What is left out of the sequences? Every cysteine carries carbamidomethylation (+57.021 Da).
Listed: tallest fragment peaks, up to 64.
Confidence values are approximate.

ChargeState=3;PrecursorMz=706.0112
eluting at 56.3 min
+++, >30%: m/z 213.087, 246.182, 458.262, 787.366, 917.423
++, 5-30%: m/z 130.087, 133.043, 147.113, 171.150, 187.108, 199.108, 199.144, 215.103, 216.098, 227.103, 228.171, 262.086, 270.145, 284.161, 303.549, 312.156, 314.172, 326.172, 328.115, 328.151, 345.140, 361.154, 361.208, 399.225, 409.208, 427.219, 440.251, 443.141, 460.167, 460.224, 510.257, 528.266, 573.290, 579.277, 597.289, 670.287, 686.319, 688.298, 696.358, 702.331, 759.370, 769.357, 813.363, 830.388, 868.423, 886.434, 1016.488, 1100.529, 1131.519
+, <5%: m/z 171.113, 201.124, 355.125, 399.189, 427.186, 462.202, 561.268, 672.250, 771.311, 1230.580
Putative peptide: TPEVTCVVVDVSQEN(deam)PDVK
Probability: 99%
PTMs: deamidation on N15; Molecular formula: C89H146N22O35S; Theoretical neutral mass: 2115.0042 Da; Share of listed intensity explained: 90%; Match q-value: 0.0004; Residues the ladder does not order: T1-P2
Assignments:
y1: 147.113
y2: 246.182
y3: 361.208
y4: 458.262
y5: 573.290
y6: 702.331
y7: 830.388
y8: 917.423
y9: 1016.488
y10: 1131.519
y11: 1230.580
b2: 199.108
b3: 328.151
b4: 427.219
b5: 528.266
b6: 688.298
b7: 787.366
b8: 886.434
b10: 1100.529
y1-NH3: 130.087
y2-H2O: 228.171
y4-H2O: 440.251
y7-NH3: 813.363
b4-H2O: 409.208
b5-H2O: 510.257
b6-H2O: 670.287
b7-H2O: 769.357
b8-H2O: 868.423
a2: 171.113
a4: 399.225
a7: 759.370
int. VV-CO: 171.150
int. VS: 187.108
int. VV: 199.144
int. VT: 201.124
int. N(deam)P: 213.087
int. VD: 215.103
int. SQ: 216.098
int. PE: 227.103
int. TC: 262.086
int. PDV: 312.156
int. VVD: 314.172
int. PEV: 326.172
int. N(deam)PD: 328.115
int. SQE: 345.140
int. VTC: 361.154
int. N(deam)PDV: 427.186
int. SQEN(deam): 460.167
int. VTCV: 460.224
int. PEVTCV: 686.319
immonium C(cam): 133.043

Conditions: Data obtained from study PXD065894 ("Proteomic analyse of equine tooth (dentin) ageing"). The sample comes from Equus caballus. Conditions of this sample: material: dentin. Peptides were produced with trypsin as the protease. Recorded on Q Exactive HF.